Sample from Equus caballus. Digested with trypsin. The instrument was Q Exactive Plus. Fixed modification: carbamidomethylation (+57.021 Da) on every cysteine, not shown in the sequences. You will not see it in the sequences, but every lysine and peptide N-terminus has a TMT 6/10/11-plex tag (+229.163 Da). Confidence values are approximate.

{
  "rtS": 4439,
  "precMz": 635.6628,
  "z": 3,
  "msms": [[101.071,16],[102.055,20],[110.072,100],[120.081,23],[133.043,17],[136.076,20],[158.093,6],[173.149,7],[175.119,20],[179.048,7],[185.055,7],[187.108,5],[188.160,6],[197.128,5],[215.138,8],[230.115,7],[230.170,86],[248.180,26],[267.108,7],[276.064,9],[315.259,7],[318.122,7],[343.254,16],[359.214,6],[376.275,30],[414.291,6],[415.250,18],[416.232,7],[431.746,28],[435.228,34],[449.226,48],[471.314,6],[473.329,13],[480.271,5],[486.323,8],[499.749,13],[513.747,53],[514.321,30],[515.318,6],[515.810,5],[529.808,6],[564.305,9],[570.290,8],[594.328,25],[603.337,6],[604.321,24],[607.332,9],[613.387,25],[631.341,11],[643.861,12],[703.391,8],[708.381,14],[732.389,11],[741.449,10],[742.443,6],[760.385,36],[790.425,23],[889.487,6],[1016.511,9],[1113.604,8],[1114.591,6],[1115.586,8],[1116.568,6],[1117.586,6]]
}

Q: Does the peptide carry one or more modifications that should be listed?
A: No, nothing to report.

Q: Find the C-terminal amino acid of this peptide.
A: Residue: arginine (R).

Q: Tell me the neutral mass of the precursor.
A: 1903.967 Da, found by subtracting 1.00728 from the m/z and multiplying the difference by 3.

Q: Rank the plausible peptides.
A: GQVVQCDVSVGLVCR
Match confidence: good, 90%

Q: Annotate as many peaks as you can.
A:
ion	m/z
y1	175.119
y5	604.321
y6	703.391
y7	790.425
y8	889.487
b2	415.250
b3	514.321
b4	613.387
b5	741.449
b7	1016.511
b8	1115.586
y1-17	158.093
y2-17	318.122
a3	486.323
imm. Q	101.071
imm. C(cam)	133.043
tag ion	230.170

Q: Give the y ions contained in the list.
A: y1, y5, y6, y7 and y8.

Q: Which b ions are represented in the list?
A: b2, b3, b4, b5, b7 and b8.